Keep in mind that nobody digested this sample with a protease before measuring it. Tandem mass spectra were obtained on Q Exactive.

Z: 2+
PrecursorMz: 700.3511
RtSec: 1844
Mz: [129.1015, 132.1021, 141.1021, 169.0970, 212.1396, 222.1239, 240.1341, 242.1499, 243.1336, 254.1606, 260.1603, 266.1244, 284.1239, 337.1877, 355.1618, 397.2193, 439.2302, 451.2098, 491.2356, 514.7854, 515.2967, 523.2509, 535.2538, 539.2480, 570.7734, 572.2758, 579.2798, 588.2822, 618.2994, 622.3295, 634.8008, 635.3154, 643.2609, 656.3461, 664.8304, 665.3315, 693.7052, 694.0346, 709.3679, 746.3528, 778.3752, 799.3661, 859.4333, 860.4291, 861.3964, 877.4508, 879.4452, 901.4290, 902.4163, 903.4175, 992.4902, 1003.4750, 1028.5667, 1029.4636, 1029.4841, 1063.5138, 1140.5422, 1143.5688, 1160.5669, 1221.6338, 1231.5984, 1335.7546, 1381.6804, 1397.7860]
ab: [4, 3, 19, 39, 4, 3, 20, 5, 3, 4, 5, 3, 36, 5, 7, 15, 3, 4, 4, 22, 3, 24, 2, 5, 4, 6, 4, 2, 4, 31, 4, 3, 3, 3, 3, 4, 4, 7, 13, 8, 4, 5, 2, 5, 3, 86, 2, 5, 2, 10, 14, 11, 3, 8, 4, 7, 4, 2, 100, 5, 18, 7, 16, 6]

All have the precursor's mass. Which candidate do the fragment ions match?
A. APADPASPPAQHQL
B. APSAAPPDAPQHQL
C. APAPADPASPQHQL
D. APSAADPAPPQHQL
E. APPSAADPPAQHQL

Answer: C
Ion matches (b and y): 16 for A, 12 for B, 21 for C, 12 for D and 10 for E.

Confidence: 0.99
Assignments: 132.1021 [y1] | 141.1021 [a2] | 169.0970 [b2] | 212.1396 [a3] | 222.1239 [b3-H2O] | 240.1341 [b3] | 242.1499 [y2-H2O] | 243.1336 [y2-NH3] | 260.1603 [y2] | 266.1244 [internal QH] | 284.1239 [internal PAD] | 337.1877 [b4] | 355.1618 [internal APAD] | 397.2193 [y3] | 439.2302 [y8++] | 491.2356 [internal PQHQ] | 523.2509 [b6] | 539.2480 [internal PADPAS] | 570.7734 [b12++] | 572.2758 [y11-NH3++] | 618.2994 [internal PASPQH] | 622.3295 [y5] | 634.8008 [b13++] | 664.8304 [y13++] | 709.3679 [y6] | 778.3752 [b9] | 859.4333 [y8-H2O] | 860.4291 [y8-NH3] | 877.4508 [y8] | 992.4902 [y9] | 1003.4750 [b11] | 1063.5138 [y10] | 1140.5422 [b12] | 1160.5669 [y11] | 1231.5984 [y12]